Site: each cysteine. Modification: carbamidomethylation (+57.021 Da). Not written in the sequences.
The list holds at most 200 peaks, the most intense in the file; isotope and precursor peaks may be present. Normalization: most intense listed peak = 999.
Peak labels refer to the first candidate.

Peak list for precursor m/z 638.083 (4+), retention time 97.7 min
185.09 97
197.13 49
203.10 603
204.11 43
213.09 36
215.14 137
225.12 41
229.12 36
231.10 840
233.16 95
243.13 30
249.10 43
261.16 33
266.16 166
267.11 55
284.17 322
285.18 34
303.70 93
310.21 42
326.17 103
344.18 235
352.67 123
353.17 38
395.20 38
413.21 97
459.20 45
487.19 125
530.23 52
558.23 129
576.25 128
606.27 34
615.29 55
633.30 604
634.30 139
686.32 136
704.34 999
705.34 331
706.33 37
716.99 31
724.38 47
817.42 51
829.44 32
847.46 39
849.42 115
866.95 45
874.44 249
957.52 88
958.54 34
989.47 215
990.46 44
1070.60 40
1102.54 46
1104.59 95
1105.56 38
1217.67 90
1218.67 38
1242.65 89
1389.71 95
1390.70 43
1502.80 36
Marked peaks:
y2 284.17
y3 413.21
y5 633.30
y6 704.34
y6 2+ 352.67
y7 817.42
y8 874.44
y9 989.47
y10 1102.54
b2 231.10
b3 344.18
b5 606.27
b7 847.46
b9 1104.59
b10 1217.67
b12 2+ 724.38
b15 2+ 866.95
y2-H2O 266.16
y3-H2O 395.20
y5-H2O 615.29
y6-H2O 686.32
b2-H2O 213.09
b3-H2O 326.17
b7-H2O 829.44
a2 203.10
int IT-H2O 197.13
int IT 215.14
int EL-H2O 225.12
int LD 229.12
int LF-CO 233.16
int EL 243.13
int EH-H2O 249.10
int LF 261.16
int EH 267.11
int GYEH 487.19
a2 13C 204.11
y2 13C 285.18
y6 2+ 13C 353.17
y5 13C 634.30
y6 13C 705.34
b10 13C 1218.67
Suggested sequence: TELFDKIKEITELDGIAGYEHK 99%
Mods: none
Elemental formula: C115H181N27O38
Theoretical neutral mass: 2548.3061 Da
Bond coverage: 14 of 21
Source protein: Glutamyl aminopeptidase (pepA, A0AAX1K2Q9)
Measured neutral mass: 2548.303 Da

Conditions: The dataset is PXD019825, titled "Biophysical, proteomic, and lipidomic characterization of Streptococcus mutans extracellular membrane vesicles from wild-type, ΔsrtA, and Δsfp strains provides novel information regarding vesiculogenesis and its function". The material is from Streptococcus mutans serotype C. Experimental condition: material: cytoplasmic membrane; medium: Terleckyj defined medium; genotype: sfp deletion. The digest was prepared with trypsin. MS instrument: Q Exactive HF.